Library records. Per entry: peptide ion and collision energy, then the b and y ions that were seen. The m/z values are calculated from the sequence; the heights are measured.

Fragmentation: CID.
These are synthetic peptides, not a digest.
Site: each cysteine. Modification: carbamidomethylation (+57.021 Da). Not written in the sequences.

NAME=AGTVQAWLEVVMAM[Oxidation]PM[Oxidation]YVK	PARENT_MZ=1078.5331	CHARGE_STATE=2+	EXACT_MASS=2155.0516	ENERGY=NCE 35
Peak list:
329.182 1 b4+; 409.245 4 y3+; 457.241 2 b5+; 528.278 5 b6+;
551.261 1 y9++; 556.280 3 y4+; 600.795 1 y10++; 653.333 79 y5+;
665.316 1 y11++; 714.357 7 b7+; 800.368 80 y6+; 827.441 12 b8+;
850.416 1 y14++; 871.405 70 y7+; 914.446 5 y15++; 956.484 17 b9+;
963.980 2 y16++; 1002.446 100 y8+; 1014.504 5 y17++; 1043.015 5 y18++;
1055.552 32 b10+; 1101.514 51 y9+; 1154.620 46 b11+; 1200.583 29 y10+;
1285.661 27 b12+; 1329.625 38 y11+; 1356.698 30 b13+; 1442.709 27 y12+;
1503.733 34 b14+; 1600.786 1 b15+; 1628.788 13 y13+; 1699.826 7 y14+;
1747.822 2 b16+; 1827.884 1 y15+; 1910.885 2 b17+
$$$$

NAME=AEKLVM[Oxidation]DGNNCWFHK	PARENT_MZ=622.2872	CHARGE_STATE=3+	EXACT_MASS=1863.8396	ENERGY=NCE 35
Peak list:
201.087 6 b2+; 216.124 1 y3++; 271.171 1 b5++; 284.172 8 y2+;
309.163 1 y4++; 329.182 7 b3+; 344.689 2 b6++; 389.179 5 y5++;
402.202 1 b7++; 430.713 2 b8++; 431.240 17 y3+; 442.266 30 b4+;
446.200 17 y6++; 503.222 8 y7++; 531.732 58 y8++; 541.334 21 b5+;
544.756 11 b10++; 589.246 25 y9++; 617.319 6 y4+; 662.763 40 y10++;
688.370 11 b6+; 712.298 78 y11++; 717.811 3 b12++; 768.840 100 y12++;
777.350 19 y5+; 791.345 11 b13++; 803.397 31 b7+; 832.887 79 y13++;
859.874 50 b14++; 860.418 50 b8+; 891.393 13 y6+; 897.409 4 y14++;
974.461 5 b9+; 1005.436 3 y7+; 1062.457 5 y8+; 1088.504 4 b10+;
1177.484 4 y9+; 1248.535 1 b11+; 1324.520 1 y10+; 1434.614 1 b12+;
1581.682 1 b13+
$$$$

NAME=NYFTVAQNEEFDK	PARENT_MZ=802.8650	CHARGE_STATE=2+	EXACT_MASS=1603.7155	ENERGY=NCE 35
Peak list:
262.140 2 y2+; 278.114 5 b2+; 391.172 1 y6++; 409.208 6 y3+;
425.182 16 b3+; 455.201 1 y7++; 490.720 1 y8++; 526.230 7 b4+;
538.251 7 y4+; 540.254 1 y9++; 625.298 9 b5+; 664.312 16 y11++;
667.293 5 y5+; 696.335 7 b6+; 745.844 4 y12++; 781.336 20 y6+;
824.394 3 b7+; 909.395 25 y7+; 938.437 3 b8+; 980.432 100 y8+;
1067.479 5 b9+; 1079.500 25 y9+; 1180.548 36 y10+; 1196.522 7 b10+;
1327.616 26 y11+; 1343.590 4 b11+; 1458.617 5 b12+; 1490.680 1 y12+
$$$$

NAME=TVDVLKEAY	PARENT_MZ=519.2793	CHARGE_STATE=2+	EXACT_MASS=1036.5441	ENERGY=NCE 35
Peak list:
182.081 14 y1+; 201.123 25 b2+; 253.118 4 y2+; 312.174 1 y5++;
316.150 7 b3+; 382.161 2 y3+; 393.224 1 b7++; 415.219 16 b4+;
419.221 1 y7++; 428.742 6 b8++; 468.755 1 y8++; 510.256 27 y4+;
528.303 5 b5+; 623.340 24 y5+; 656.398 4 b6+; 722.408 9 y6+;
785.440 7 b7+; 837.435 100 y7+; 856.477 41 b8+; 936.504 1 y8+
$$$$

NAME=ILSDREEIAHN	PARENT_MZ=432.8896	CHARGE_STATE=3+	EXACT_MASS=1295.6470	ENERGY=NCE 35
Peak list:
133.061 1 y1+; 171.082 1 y3++; 227.175 8 b2+; 270.120 1 y2+;
293.171 1 b5++; 314.207 1 b3+; 341.157 1 y3+; 356.667 1 y6++;
357.693 1 b6++; 434.717 1 y7++; 454.241 1 y4+; 478.756 1 b8++;
492.231 1 y8++; 514.275 1 b9++; 535.747 100 y9++; 583.283 7 y5+;
585.336 1 b5+; 592.289 11 y10++; 712.326 1 y6+; 714.378 1 b6+;
843.421 1 b7+; 1027.542 1 b9+
$$$$

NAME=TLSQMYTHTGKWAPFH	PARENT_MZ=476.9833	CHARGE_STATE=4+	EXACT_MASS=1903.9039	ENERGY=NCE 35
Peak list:
152.076 1 y2++; 156.077 7 y1+; 200.603 1 y3++; 215.139 100 b2+;
236.121 1 y4++; 262.475 1 y6+++; 281.482 1 y7+++; 302.171 4 b3+;
303.145 5 y2+; 315.164 1 y8+++; 329.161 20 y5++; 360.851 7 y9+++;
393.208 3 y6++; 394.533 5 y10+++; 400.198 20 y3+; 416.873 3 b11+++;
421.719 6 y7++; 430.230 15 b4+; 448.888 36 y11+++; 471.235 9 y4+;
472.243 1 y8++; 481.724 2 b8++; 492.568 11 y12+++; 502.578 3 b13+++;
532.247 5 b9++; 535.254 27 y13+++; 540.772 6 y9++; 561.270 4 b5+;
591.296 21 y10++; 601.959 40 y15+++; 624.806 7 b11++; 657.314 12 y5+;
672.828 34 y11++; 717.845 1 b12++; 724.333 2 b6+; 738.348 83 y12++;
753.364 3 b13++; 785.409 1 y6+; 801.890 1 b14++; 802.377 1 y13++;
825.381 1 b7+; 842.431 1 y7+; 902.435 1 y15++; 943.478 1 y8+;
1063.488 1 b9+; 1080.537 1 y9+; 1120.509 1 b10+; 1181.585 1 y10+
$$$$

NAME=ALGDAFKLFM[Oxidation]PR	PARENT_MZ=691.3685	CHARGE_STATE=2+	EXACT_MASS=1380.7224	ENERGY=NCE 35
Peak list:
242.150 1 b3+; 272.172 16 y2+; 352.192 1 b7++; 357.177 11 b4+;
404.231 8 y6++; 419.207 20 y3+; 428.214 12 b5+; 477.765 5 y7++;
482.269 1 b9++; 513.284 34 y8++; 566.276 75 y4+; 570.797 13 y9++;
575.282 21 b6+; 599.308 73 y10++; 604.313 1 b11++; 655.850 17 y11++;
679.360 100 y5+; 703.377 9 b7+; 807.455 72 y6+; 816.461 39 b8+;
954.523 45 y7+; 963.530 21 b9+; 1025.560 16 y8+; 1110.565 13 b10+;
1140.587 3 y9+; 1197.609 15 y10+; 1207.618 1 b11+; 1310.693 1 y11+
$$$$

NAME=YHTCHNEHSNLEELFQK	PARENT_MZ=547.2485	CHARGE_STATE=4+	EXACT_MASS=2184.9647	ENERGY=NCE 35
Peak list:
201.592 1 b3++; 211.624 2 y3++; 268.166 5 y4++; 275.171 6 y2+;
301.130 16 b2+; 350.137 3 b5++; 360.475 1 b8+++; 389.486 5 b9+++;
397.208 2 y6++; 402.177 2 b3+; 407.158 5 b6++; 415.547 3 y10+++;
422.240 54 y3+; 453.750 8 y7++; 458.561 15 y11+++; 465.195 34 b11+++;
496.576 10 y12+++; 508.209 40 b12+++; 510.772 3 y8++; 535.324 49 y4+;
540.209 16 b8++; 542.262 1 y13+++; 551.223 1 b13+++; 554.288 1 y9++;
562.208 1 b4+; 583.725 7 b9++; 595.606 3 y14+++; 622.817 8 y10++;
637.941 3 b15+++; 640.747 67 b10++; 664.366 100 y5+; 674.974 14 y16+++;
680.627 5 b16+++; 687.338 8 y11++; 697.289 64 b11++; 699.267 5 b5+;
744.360 11 y12++; 761.810 40 b12++; 793.409 32 y6+; 812.889 2 y13++;
813.310 1 b6+; 826.331 60 b13++; 882.873 20 b14++; 892.905 1 y14++;
906.493 7 y7+; 942.352 2 b7+; 943.429 1 y15++; 956.408 5 b15++;
1020.437 1 b16++; 1020.536 1 y8+; 1079.411 1 b8+; 1107.568 1 y9+;
1166.443 1 b9+; 1280.486 1 b10+; 1373.670 1 y11+
$$$$

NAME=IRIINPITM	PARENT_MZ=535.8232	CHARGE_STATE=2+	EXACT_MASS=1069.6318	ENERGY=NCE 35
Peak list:
150.058 1 y1+; 251.106 50 y2+; 270.192 2 b2+; 305.705 1 b5++;
354.232 8 b6++; 364.190 1 y3+; 383.277 1 b3+; 410.774 16 b7++;
461.243 100 y4+; 461.298 100 b8++; 496.361 31 b4+; 575.286 7 y5+;
610.404 37 b5+; 688.370 1 y6+; 707.456 1 b6+; 801.454 2 y7+;
820.540 94 b7+; 921.588 19 b8+; 957.555 1 y8+
$$$$

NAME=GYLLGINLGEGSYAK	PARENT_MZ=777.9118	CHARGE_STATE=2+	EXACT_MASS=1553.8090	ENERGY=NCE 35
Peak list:
218.150 1 y2+; 221.092 1 b2+; 334.176 25 b3+; 381.213 7 y3+;
447.260 12 b4+; 468.245 7 y4+; 469.733 1 y9++; 504.282 13 b5+;
525.267 19 y5+; 526.275 3 y10++; 554.785 1 y11++; 611.327 22 y12++;
617.366 32 b6+; 654.309 13 y6+; 667.869 25 y13++; 711.331 60 y7+;
731.409 8 b7+; 749.401 1 y14++; 824.415 24 y8+; 844.493 22 b8+;
901.514 5 b9+; 938.458 88 y9+; 1030.557 11 b10+; 1051.542 26 y10+;
1087.578 5 b11+; 1108.563 100 y11+; 1174.610 7 b12+; 1221.647 25 y12+;
1334.731 1 y13+; 1337.674 5 b13+; 1408.711 8 b14+
$$$$

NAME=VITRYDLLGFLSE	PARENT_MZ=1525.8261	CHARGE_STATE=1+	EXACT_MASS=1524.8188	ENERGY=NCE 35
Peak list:
470.309 6 b4+; 495.245 1 y4+; 552.266 1 y5+; 633.372 5 b5+;
665.350 1 y6+; 748.399 100 b6+; 778.435 1 y7+; 861.483 12 b7+;
893.461 1 y8+; 974.567 9 b8+; 1031.588 13 b9+; 1056.525 1 y9+;
1178.657 12 b10+; 1212.626 7 y10+; 1291.741 15 b11+; 1313.674 8 y11+;
1378.773 24 b12+; 1426.758 2 y12+
$$$$

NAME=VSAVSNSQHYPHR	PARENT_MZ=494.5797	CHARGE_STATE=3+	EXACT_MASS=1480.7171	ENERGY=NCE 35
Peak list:
175.119 1 y1+; 187.108 5 b2+; 258.145 2 b3+; 286.651 1 y4++;
312.178 1 y2+; 355.180 1 y5++; 357.213 2 b4+; 409.231 2 y3+;
419.209 1 y6++; 444.245 1 b5+; 455.723 1 b9++; 462.725 1 y7++;
519.747 5 y8++; 537.254 1 b10++; 558.288 1 b6+; 563.263 32 y9++;
572.294 1 y4+; 585.781 1 b11++; 612.797 27 y10++; 645.320 1 b7+;
648.316 100 y11++; 691.832 53 y12++; 709.353 1 y5+; 773.379 1 b8+;
837.411 1 y6+; 910.438 1 b9+; 924.443 1 y7+
$$$$

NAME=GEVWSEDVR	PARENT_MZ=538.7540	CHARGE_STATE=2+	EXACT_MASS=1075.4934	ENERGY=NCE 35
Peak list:
175.119 3 y1+; 187.071 16 b2+; 274.187 16 y2+; 286.140 30 b3+;
303.148 1 y5++; 389.214 9 y3+; 396.188 3 y6++; 445.722 52 y7++;
472.219 31 b4+; 510.243 2 y8++; 518.257 16 y4+; 559.251 8 b5+;
605.289 64 y5+; 688.294 5 b6+; 791.368 100 y6+; 803.321 12 b7+;
890.437 19 y7+; 902.389 7 b8+
$$$$